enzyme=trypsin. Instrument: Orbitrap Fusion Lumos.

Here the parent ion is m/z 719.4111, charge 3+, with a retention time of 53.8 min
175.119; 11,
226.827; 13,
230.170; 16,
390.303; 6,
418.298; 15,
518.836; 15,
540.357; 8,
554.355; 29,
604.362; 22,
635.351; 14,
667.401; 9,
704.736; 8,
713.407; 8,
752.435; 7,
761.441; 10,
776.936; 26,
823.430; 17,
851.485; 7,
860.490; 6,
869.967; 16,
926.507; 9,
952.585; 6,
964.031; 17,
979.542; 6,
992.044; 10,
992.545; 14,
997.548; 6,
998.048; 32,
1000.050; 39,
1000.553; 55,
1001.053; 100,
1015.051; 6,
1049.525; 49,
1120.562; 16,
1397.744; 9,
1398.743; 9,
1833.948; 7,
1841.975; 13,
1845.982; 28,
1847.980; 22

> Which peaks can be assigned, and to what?
y1 175.119 | y5 635.351 | y7 823.430 | y9 1049.525 | y10 1120.562 | y11(2+) 776.936 | y13(2+) 869.967 | b1 418.298 | b3 604.362 | b4(2+) 518.836 | b5(2+) 554.355 | b7(2+) 667.401 | b9(2+) 761.441 | b11(2+) 860.490 | b9-18(2+) 752.435 | b11-18(2+) 851.485 | a1 390.303 | precursor-18(3+) 713.407

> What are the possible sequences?
(tmtpro)-LADK(tmtpro)APESTPTVYR, 99%

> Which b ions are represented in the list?
b1, b3, b4, b5, b7, b9 and b11.

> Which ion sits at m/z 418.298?
The peak at m/z 418.298 comes from b1, that is, the first residue (L), charge 1+.

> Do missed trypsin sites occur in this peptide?
The sequence shows 1: after K4.